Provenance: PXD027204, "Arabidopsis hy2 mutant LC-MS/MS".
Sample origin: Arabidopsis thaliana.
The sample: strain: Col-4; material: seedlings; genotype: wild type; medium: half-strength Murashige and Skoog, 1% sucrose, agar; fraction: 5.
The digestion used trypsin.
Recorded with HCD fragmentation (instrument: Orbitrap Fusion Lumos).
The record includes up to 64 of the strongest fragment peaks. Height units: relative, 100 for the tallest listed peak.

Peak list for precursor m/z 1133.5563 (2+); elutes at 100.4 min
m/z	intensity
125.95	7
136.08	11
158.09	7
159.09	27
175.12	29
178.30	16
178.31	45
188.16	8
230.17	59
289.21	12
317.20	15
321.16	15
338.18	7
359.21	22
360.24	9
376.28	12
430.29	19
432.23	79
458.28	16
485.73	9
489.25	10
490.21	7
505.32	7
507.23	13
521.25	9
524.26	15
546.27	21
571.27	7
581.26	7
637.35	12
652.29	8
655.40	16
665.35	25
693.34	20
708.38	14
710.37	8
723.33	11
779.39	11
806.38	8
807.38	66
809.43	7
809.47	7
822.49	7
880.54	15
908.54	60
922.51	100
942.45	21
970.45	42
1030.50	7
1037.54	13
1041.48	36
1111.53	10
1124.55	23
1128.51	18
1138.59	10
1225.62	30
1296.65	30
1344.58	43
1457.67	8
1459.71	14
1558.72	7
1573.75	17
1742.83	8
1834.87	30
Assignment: (tmt)-SDGGFNYASTDLTALWYR (confidence 99%)
Formula: C100[13C]4H149N24[15N]O32
Error: +3.3 ppm
Order not fixed by the main ion series: none
Annotated peaks:
136.08 → Y immonium
158.09 → y1-NH3
159.09 → W immonium
175.12 → y1
230.17 → cleaved tag
289.21 → a1
317.20 → b1
321.16 → y2-NH3
338.18 → y2
432.23 → b2
489.25 → b3
507.23 → y3-NH3
524.26 → y3
546.27 → b4
637.35 → y4
665.35 → a5
693.34 → b5
708.38 → y5
779.39 → a6
807.38 → b6
809.43 → y6
922.51 → y7
942.45 → a7
970.45 → b7
1037.54 → y8
1041.48 → b8
1124.55 → p-H2O++
1128.51 → b9
1138.59 → y9
1225.62 → y10
1296.65 → y11
1344.58 → b11
1457.67 → b12
1459.71 → y12
1558.72 → b13
1573.75 → y13
1742.83 → b15
1834.87 → y16